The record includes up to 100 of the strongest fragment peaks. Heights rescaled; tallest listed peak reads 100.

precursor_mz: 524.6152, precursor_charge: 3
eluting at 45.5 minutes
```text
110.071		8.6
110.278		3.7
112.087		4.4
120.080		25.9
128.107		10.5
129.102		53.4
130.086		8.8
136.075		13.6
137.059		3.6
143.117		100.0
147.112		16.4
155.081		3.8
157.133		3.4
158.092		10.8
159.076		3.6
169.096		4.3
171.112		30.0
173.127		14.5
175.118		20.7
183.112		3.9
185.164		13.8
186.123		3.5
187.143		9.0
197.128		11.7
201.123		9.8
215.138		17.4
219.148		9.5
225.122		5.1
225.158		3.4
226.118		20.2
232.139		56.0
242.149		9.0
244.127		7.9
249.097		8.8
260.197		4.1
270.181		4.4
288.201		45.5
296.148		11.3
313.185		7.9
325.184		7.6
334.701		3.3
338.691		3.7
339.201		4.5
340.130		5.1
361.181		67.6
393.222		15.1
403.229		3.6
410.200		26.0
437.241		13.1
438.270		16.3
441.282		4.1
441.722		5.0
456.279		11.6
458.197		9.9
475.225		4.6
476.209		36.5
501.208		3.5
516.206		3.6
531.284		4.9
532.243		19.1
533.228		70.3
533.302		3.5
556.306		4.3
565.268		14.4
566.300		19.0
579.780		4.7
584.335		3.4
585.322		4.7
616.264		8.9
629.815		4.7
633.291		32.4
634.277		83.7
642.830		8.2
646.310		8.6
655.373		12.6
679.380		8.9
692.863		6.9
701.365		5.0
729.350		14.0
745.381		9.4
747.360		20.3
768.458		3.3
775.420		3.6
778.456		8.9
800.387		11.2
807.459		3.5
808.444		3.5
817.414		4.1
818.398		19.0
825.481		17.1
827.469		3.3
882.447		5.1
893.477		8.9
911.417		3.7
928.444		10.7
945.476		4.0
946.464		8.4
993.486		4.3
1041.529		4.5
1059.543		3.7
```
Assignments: 175.118: y1, 232.139: y2, 361.181: y3, 476.209: y4, 533.228: y5, 634.277: y6, 747.360: y7, 818.398: y8, 946.464: y9, 1059.543: y10, 701.365: y13^2, 171.112: b2, 270.181: b3, 825.481: b8, 158.092: y1-17, 458.197: y4-18, 516.206: y5-17, 616.264: y6-18, 729.350: y7-18, 800.387: y8-18, 928.444: y9-18, 1041.529: y10-18, 642.830: y12-18^2, 143.117: a2, 159.076: int(TG), 187.143: int(LT-28), 197.128: int(LT-18), 215.138: int(LT), 242.149: int(LQ), 244.127: int(DK), 313.185: int(LQA), 441.282: int(KLQA), 456.279: int(LVDK), 112.087: imm(R-17)
Leading candidate: GLVDKLQALTGN(+0.98)EGR
Est. probability: 99%
PTMs: deamidation on N12; Chemical formula: C66H114N20O24; Calculated mass: 1570.8315 Da; Precursor mass error: -4.9 ppm; Bonds covered: 12 of 14; From protein: Anamorsin (CIAPIN1, Q6FI81); Precursor neutral mass: 1570.824 Da

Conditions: The sample comes from Homo sapiens. Cleavage enzyme: trypsin. Ions fragmented via HCD.